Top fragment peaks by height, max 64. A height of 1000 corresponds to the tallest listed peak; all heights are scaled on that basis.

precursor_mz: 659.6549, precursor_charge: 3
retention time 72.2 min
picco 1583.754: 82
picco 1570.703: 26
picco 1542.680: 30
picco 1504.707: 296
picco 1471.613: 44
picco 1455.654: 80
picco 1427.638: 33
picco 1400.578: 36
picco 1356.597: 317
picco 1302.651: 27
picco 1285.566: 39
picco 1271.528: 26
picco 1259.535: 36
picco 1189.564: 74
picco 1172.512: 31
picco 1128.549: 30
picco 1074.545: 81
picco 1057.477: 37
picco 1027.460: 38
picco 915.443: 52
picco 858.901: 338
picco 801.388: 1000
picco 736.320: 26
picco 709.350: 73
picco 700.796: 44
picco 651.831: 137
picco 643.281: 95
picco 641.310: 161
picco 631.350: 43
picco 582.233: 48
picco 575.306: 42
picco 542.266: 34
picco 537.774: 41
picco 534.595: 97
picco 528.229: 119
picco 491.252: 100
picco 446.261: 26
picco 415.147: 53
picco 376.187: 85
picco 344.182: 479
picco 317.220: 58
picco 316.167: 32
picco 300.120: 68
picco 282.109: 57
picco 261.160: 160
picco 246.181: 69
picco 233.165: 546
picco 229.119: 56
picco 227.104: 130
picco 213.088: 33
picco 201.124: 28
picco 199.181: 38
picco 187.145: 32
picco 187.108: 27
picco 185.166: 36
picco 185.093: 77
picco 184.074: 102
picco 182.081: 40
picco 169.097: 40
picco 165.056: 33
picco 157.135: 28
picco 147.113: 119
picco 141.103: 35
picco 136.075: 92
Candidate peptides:
1) FLDPSDLDVERDEEAVK - 0.99
Modifications: none
Calculated monoisotopic mass: 1975.9375 Da
Share of listed intensity explained: 61%
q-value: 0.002
Protein match: Serine/threonine-protein kinase D3 (PRKD3, O94806)
Location: 372-388
Organism: Homo sapiens
Stretches of unproven order: V9-D12
Annotated peaks:
picco 1583.754: 82 = y14-H2O
picco 1570.703: 26 = ?
picco 1542.680: 30 = ?
picco 1504.707: 296 = y13
picco 1471.613: 44 = ?
picco 1455.654: 80 = ?
picco 1427.638: 33 = ?
picco 1400.578: 36 = ?
picco 1356.597: 317 = ?
picco 1302.651: 27 = y11
picco 1285.566: 39 = ?
picco 1271.528: 26 = ?
picco 1259.535: 36 = ?
picco 1189.564: 74 = y10
picco 1172.512: 31 = ?
picco 1128.549: 30 = ?
picco 1074.545: 81 = y9
picco 1057.477: 37 = ?
picco 1027.460: 38 = ?
picco 915.443: 52 = y16^2
picco 858.901: 338 = y15^2
picco 801.388: 1000 = y14^2
picco 736.320: 26 = ?
picco 709.350: 73 = y12^2
picco 700.796: 44 = ?
picco 651.831: 137 = y11^2
picco 643.281: 95 = ?
picco 641.310: 161 = ?
picco 631.350: 43 = ?
picco 582.233: 48 = ?
picco 575.306: 42 = y5
picco 542.266: 34 = b5-H2O
picco 537.774: 41 = y9^2
picco 534.595: 97 = y14^3
picco 528.229: 119 = internal PSDLD
picco 491.252: 100 = ?
picco 446.261: 26 = y4
picco 415.147: 53 = internal DPSD
picco 376.187: 85 = b3
picco 344.182: 479 = ?
picco 317.220: 58 = y3
picco 316.167: 32 = ?
picco 300.120: 68 = internal DPS
picco 282.109: 57 = internal DPS-H2O
picco 261.160: 160 = b2
picco 246.181: 69 = y2
picco 233.165: 546 = a2
picco 229.119: 56 = internal LD
picco 227.104: 130 = ?
picco 213.088: 33 = internal DP
picco 201.124: 28 = internal LD-CO
picco 199.181: 38 = ?
picco 187.145: 32 = ?
picco 187.108: 27 = ?
picco 185.166: 36 = ?
picco 185.093: 77 = internal PS
picco 184.074: 102 = ?
picco 182.081: 40 = ?
picco 169.097: 40 = ?
picco 165.056: 33 = ?
picco 157.135: 28 = ?
picco 147.113: 119 = y1
picco 141.103: 35 = ?
picco 136.075: 92 = ?

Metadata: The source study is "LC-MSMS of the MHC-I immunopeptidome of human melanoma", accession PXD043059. The biological source of the sample is Homo sapiens. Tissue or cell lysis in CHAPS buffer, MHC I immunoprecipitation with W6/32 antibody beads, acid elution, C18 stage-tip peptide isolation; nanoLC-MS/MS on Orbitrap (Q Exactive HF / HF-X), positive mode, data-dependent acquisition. Digestion enzyme: none used.